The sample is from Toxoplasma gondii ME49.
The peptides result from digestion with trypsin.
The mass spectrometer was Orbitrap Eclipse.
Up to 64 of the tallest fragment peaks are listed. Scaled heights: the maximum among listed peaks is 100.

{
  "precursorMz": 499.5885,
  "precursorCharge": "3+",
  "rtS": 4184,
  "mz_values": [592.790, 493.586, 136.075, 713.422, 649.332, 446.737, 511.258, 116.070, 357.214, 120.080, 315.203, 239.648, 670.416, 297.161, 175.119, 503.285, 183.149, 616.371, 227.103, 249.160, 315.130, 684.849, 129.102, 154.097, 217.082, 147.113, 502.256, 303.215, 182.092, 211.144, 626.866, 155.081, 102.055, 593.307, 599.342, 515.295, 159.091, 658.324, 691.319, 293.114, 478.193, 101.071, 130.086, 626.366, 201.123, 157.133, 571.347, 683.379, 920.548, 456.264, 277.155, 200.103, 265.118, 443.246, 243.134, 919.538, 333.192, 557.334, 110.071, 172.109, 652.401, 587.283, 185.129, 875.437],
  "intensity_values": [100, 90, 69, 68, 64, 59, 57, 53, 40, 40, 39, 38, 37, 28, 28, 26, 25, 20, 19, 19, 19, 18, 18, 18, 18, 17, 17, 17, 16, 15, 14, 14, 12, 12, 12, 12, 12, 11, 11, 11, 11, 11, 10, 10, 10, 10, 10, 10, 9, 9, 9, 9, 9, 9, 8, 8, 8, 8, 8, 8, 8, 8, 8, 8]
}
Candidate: QALYEALDDFRR (prob. 0.99)
Formula: C66H101N19O21
Precursor error: +1.2 ppm
Matched intensity: 55%
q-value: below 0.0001
Protein match: Prostaglandin E synthase 2 (TGME49_304660, A0A125YQ14)
Residues: 447-458
Precursor neutral mass: 1495.744 Da
Order taken from the database: A6-D8, F10-R11
Fragment assignments: 101.071 (a1), 102.055 (imm E), 120.080 (imm F), 136.075 (imm Y), 157.133 (internal AL-CO), 172.109 (a2), 175.119 (y1), 182.092 (b2-H2O), 185.129 (internal AL), 200.103 (b2), 239.648 (y3++), 249.160 (internal LY-CO), 265.118 (internal YE-CO), 277.155 (internal LY), 293.114 (internal YE), 297.161 (y4++), 446.737 (y7++), 493.586 (precursor-H2O+++), 502.256 (y8-H2O++), 511.258 (y8++), 587.283 (b5-H2O), 592.790 (y9++), 593.307 (y4), 649.332 (y10++), 658.324 (b6-H2O), 684.849 (y11++), 691.319 (y5-NH3), 875.437 (y7-NH3)